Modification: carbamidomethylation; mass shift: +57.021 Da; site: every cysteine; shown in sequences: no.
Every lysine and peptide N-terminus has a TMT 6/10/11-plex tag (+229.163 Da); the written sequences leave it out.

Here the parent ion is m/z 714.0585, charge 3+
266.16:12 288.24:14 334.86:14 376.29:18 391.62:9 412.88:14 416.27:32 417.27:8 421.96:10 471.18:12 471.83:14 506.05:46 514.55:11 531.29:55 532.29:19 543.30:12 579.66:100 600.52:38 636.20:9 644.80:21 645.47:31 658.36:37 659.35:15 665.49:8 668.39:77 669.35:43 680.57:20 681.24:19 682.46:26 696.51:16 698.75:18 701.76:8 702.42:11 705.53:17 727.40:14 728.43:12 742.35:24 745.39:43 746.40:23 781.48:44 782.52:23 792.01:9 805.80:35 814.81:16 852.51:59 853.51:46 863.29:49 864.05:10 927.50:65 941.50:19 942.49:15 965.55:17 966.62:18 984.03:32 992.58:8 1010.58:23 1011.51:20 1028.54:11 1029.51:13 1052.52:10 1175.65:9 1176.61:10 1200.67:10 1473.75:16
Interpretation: EAIDSPVSFLALHN[Deamidated]QIR, 95%
Modifications: deamidation on N14
Matched intensity: 60%
Bond coverage: 13 of 16
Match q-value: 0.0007
From protein: Regulator of nonsense transcripts 1 (UPF1, Q92900)
Residues: 561-577
Taxon: Homo sapiens
Annotated peaks:
| m/z | ion |
|---|---|
| 668.39 | y(5) |
| 852.51 | y(7) |
| 531.29 | y(4) |
| 863.29 | b(14)^2+ |
| 506.05 | b(8)-H2O^2+ |
| 781.48 | y(6) |
| 669.35 | y(5) isotope |
| 745.39 | b(5) |
| 600.52 | y(10)^2+ |
| 658.36 | b(4) |
| 805.80 | b(13)^2+ |
| 416.27 | y(3) |
| 984.03 | b(16)^2+ |
| 742.35 | y(13)^2+ |
| 1010.58 | b(8)-H2O |
| 746.40 | b(5) isotope |
| 782.52 | y(6) isotope |
| 644.80 | b(10)^2+ |
| 680.57 | b(11)^2+ |
| 941.50 | b(7) |
| 532.29 | y(4) isotope |
| 698.75 | y(12)^2+ |
| 965.55 | y(8) |
| 659.35 | b(4) isotope |
| 334.86 | y(5)^2+ |
| 727.40 | b(5)-H2O |
| 288.24 | y(2) |
| 266.16 | y(4)^2+ |
| 543.30 | b(3) |
| 1028.54 | b(8) |
| 1175.65 | b(9) |
| 417.27 | y(3) isotope |

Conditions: The sample comes from Homo sapiens. Protein digestion was performed with trypsin. Spectra were recorded on Orbitrap Fusion Lumos using CID fragmentation. Fragment masses are of low resolution, good to about 0.5 m/z.